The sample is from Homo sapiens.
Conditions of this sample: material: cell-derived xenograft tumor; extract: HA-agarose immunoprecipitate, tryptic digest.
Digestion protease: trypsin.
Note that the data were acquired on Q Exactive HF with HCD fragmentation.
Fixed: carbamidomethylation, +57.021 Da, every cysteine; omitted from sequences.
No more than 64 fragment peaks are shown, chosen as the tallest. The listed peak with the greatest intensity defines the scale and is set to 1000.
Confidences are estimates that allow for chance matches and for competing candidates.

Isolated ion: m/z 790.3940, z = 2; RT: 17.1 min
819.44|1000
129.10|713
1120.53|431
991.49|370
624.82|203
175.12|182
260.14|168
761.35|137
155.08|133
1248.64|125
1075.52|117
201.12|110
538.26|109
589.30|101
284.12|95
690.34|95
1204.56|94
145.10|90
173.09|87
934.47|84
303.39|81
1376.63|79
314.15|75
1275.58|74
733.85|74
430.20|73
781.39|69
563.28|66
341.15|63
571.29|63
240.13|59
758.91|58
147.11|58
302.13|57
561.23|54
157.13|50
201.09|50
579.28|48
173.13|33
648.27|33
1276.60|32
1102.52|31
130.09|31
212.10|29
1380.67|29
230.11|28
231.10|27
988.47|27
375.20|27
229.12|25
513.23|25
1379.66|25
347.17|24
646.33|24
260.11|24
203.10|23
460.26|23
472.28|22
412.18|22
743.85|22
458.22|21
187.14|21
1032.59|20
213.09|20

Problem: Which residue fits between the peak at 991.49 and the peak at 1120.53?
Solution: Gap of 129.04 observed, consistent with residue mass 129.04 for glutamate (E).

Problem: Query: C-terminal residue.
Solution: It is arginine (R).

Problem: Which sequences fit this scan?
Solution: LSMKEGDPAIYAER
How sure: 0.99

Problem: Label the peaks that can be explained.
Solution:
| m/z | ion |
|---|---|
| 173.09 | internal AE-CO |
| 173.13 | a2 |
| 175.12 | y1 |
| 201.09 | internal AE |
| 201.12 | b2 |
| 213.09 | internal DP |
| 260.14 | internal MK |
| 284.12 | internal DPA |
| 314.15 | b3-H2O |
| 341.15 | internal GDPA |
| 347.17 | internal SMK |
| 375.20 | y3 |
| 430.20 | internal KEGD |
| 460.26 | b4 |
| 538.26 | y4 |
| 571.29 | b5-H2O |
| 589.30 | b5 |
| 624.82 | y11++ |
| 646.33 | b6 |
| 690.34 | y12++ |
| 733.85 | y13++ |
| 761.35 | b7 |
| 781.39 | precursor-H2O++ |
| 819.44 | y7 |
| 934.47 | y8 |
| 991.49 | y9 |
| 1102.52 | y10-H2O |
| 1120.53 | y10 |
| 1248.64 | y11 |
| 1379.66 | y12 |
| 1380.67 | y12 isotope |

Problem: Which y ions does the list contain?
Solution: y1, y3, y4, y7, y8, y9, y10, y11, y12 and y13.

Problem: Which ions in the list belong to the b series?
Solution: b2, b4, b5, b6 and b7.

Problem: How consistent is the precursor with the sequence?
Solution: Expected m/z 790.3929; deviation +1.4 ppm.